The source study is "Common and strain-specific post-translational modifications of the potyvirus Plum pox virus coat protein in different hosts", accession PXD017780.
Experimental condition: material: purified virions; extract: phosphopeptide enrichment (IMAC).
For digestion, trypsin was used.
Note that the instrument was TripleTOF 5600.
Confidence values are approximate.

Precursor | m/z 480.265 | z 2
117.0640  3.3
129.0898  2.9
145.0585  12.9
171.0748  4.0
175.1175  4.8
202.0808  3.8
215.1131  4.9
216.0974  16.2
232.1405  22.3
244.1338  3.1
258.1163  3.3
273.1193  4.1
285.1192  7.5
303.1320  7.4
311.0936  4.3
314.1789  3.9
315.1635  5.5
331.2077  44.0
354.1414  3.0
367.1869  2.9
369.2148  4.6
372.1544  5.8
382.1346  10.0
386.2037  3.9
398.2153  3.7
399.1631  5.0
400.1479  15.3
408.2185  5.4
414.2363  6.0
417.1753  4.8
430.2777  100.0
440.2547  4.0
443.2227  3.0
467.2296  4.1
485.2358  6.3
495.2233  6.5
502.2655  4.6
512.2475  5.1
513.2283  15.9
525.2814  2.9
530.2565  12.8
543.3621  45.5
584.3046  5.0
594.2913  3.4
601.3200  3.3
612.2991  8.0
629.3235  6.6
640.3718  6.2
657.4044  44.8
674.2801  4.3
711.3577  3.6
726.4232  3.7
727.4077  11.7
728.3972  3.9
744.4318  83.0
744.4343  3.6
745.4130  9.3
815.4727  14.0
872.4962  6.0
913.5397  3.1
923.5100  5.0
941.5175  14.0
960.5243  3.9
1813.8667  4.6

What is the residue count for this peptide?
The peptide is 10 residues long.

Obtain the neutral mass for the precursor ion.
958.515 Da, from (m/z − 1.00728) × 2.

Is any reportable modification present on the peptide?
No, there is none to report.

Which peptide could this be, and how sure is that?
SGASNLVVGR
How sure: 0.99

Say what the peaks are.
* 175.12 = y1
* 232.14 = y2
* 331.21 = y3
* 430.28 = y4
* 543.36 = y5
* 657.40 = y6
* 744.43 = y7
* 815.47 = y8
* 872.50 = y9
* 145.06 = b2
* 216.10 = b3
* 303.13 = b4
* 417.18 = b5
* 530.26 = b6
* 629.32 = b7
* 728.40 = b8
* 215.11 = y2-NH3
* 314.18 = y3-NH3
* 640.37 = y6-NH3
* 726.42 = y7-H2O
* 727.41 = y7-NH3
* 285.12 = b4-H2O
* 399.16 = b5-H2O
* 400.15 = b5-NH3
* 512.25 = b6-H2O
* 513.23 = b6-NH3
* 612.30 = b7-NH3
* 711.36 = b8-NH3
* 117.06 = a2
* 502.27 = a6
* 202.08 = int. SN
* 273.12 = int. ASN
* 315.16 = int. SNL
* 386.20 = int. ASNL
* 414.24 = int. SNLV

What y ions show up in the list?
y1, y2, y3, y4, y5, y6, y7, y8 and y9.

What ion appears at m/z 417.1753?
The ion observed at m/z 417.1753 is b5. It represents the first 5 residues (SGASN), charge 1+.

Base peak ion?
The signal at m/z 430.2777 is annotated y4: the last 4 residues (VVGR), charge 1+.